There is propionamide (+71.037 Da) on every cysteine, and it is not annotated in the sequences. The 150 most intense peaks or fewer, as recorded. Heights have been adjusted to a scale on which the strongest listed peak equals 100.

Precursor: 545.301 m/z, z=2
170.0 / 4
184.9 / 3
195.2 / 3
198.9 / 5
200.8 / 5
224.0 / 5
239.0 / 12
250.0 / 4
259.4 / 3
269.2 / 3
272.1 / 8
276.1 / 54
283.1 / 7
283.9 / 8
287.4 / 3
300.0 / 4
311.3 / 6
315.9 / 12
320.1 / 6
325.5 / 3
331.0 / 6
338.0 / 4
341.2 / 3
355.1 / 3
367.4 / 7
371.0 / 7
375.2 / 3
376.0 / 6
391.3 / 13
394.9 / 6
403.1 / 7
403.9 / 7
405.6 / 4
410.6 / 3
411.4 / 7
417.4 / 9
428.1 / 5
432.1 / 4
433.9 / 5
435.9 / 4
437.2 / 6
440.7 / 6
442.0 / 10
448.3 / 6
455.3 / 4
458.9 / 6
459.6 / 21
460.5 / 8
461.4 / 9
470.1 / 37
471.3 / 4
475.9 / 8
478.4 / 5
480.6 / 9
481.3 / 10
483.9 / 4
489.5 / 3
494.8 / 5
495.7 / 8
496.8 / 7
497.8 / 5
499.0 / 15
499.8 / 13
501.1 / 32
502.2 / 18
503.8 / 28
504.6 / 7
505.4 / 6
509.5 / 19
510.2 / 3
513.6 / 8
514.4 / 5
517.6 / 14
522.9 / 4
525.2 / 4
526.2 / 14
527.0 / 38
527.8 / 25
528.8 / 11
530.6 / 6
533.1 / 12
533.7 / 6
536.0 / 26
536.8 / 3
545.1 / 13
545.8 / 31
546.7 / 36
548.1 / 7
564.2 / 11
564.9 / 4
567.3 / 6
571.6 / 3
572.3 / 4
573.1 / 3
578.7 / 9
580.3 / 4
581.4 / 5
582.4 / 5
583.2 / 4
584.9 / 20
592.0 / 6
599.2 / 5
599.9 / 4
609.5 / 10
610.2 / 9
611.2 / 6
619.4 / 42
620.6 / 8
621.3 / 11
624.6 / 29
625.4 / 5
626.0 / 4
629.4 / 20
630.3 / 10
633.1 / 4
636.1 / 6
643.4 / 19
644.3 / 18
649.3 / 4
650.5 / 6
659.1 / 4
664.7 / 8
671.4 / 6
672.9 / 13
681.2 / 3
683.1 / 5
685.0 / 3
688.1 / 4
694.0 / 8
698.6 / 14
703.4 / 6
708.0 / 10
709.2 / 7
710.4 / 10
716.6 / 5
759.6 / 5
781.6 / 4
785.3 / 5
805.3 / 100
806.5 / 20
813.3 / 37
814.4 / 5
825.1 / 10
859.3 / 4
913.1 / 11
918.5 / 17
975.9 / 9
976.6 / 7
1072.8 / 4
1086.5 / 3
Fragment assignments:
276.1	y2
461.4	y5
976.6	y10
629.4	b6
448.3	b5-H2O
630.3	b6 isotope
Suggested sequence: LALPAYAGGEK (about even)
Measured neutral mass: 1088.587 Da

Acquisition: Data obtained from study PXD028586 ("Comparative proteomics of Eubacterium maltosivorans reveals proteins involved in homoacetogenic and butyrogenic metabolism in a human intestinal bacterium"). The sample analysed here came from Eubacterium maltosivorans. Recorded for this sample: material: cells; time: late exponential phase. The sample was digested using trypsin. Fragmentation by CID; spectra measured on LTQ Orbitrap. The fragment scans are low resolution (about ±0.5 m/z).